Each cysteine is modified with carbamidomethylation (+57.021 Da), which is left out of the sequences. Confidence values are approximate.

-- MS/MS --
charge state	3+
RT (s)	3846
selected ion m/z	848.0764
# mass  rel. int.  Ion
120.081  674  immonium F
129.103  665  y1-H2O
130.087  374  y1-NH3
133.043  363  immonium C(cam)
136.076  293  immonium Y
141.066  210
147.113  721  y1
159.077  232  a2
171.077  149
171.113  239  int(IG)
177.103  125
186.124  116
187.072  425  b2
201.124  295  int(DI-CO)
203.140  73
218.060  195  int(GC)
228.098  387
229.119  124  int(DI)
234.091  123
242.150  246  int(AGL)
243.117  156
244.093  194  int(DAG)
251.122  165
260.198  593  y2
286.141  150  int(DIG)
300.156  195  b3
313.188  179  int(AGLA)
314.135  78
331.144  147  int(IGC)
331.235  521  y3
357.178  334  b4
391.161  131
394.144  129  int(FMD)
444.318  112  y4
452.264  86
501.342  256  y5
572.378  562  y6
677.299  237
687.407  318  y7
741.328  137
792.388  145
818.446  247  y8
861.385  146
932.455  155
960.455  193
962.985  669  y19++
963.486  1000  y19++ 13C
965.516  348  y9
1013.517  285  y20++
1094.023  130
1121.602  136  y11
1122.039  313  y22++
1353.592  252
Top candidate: ADIGCTPGSGRDYAGVFMDAGLALK
P(correct): 99%
Chemical formula: C109H172N30O36S2
Monoisotopic mass: 2541.1992 Da
Error: +3.2 ppm
Share of listed intensity explained: 78%
Backbone bonds with an ion: 15 of 24
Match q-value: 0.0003
Measured neutral mass: 2541.207 Da
Residues the ladder does not order: A1-D2, P7-A14, G15-V16

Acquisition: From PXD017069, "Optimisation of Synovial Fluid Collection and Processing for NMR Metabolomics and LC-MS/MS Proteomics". Species sampled: Equus caballus. Sample conditions: material: synovial fluid; digestion: Lys-C then trypsin. Enzyme used for proteolysis: trypsin. Analysis was carried out on Q Exactive.